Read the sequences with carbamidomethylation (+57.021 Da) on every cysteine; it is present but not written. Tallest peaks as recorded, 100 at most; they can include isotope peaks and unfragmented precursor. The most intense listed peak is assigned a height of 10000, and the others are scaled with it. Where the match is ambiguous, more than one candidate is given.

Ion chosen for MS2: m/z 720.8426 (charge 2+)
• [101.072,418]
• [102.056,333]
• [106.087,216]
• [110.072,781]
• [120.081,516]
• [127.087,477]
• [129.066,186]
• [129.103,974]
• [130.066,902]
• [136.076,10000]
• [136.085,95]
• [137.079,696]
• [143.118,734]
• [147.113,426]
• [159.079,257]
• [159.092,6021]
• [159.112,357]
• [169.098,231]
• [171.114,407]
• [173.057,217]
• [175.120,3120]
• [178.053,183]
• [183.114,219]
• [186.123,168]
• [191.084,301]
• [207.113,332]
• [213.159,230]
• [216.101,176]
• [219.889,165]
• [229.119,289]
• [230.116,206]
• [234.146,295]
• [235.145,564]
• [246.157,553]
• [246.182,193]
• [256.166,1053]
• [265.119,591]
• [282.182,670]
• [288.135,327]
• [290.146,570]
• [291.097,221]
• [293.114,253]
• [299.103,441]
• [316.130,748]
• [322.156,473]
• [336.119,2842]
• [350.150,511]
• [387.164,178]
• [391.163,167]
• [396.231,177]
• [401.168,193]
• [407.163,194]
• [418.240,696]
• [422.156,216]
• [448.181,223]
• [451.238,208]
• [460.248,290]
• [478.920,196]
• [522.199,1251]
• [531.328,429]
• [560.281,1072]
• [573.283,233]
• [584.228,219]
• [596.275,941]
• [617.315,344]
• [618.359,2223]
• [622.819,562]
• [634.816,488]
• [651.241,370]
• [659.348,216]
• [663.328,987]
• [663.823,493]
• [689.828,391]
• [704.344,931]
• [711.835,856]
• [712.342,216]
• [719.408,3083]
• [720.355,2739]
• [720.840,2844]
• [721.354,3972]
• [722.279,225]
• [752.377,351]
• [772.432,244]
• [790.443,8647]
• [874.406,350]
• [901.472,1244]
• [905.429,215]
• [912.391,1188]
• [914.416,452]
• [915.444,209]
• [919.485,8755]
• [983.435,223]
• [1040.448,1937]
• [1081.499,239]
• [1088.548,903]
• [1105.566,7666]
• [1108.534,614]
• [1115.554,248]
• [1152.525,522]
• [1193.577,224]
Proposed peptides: {"DGYWEATSIKDR": "99%"}
Mods: none
Elemental formula: C63H93N17O22
Mass error: +1.8 ppm
Intensity explained: 64%
Bonds covered: 10 of 11
Measured neutral mass: 1439.671 Da
Fragment matches:
y1: 175.120
y2: 290.146
y3: 418.240
y4: 531.328
y5: 618.359
y7: 790.443
y8: 919.485
y8^2: 460.248
y9: 1105.566
y10^2: 634.816
y11^2: 663.328
b2: 173.057
b3: 336.119
b4: 522.199
b5: 651.241
y7-18: 772.432
y8-18: 901.472
y8-18^2: 451.238
y9-17: 1088.548
p-18^2: 711.835
p^2: 720.840
int. WE-28: 288.135
int. WE: 316.130
int. YW-28: 322.156
int. YW: 350.150
int. WEA: 387.164
imm(E): 102.056
imm(Y): 136.076
imm(W): 159.092
imm(Y) isotope: 137.079
y11^2 isotope: 663.823
p-18^2 isotope: 712.342

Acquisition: Species: Enterobacter cloacae. Peptides were produced with trypsin as the protease. Analysis was carried out on Q Exactive Plus. Peaks come from MaxQuant's processed lists, in which most multiply charged fragments are given as 1+.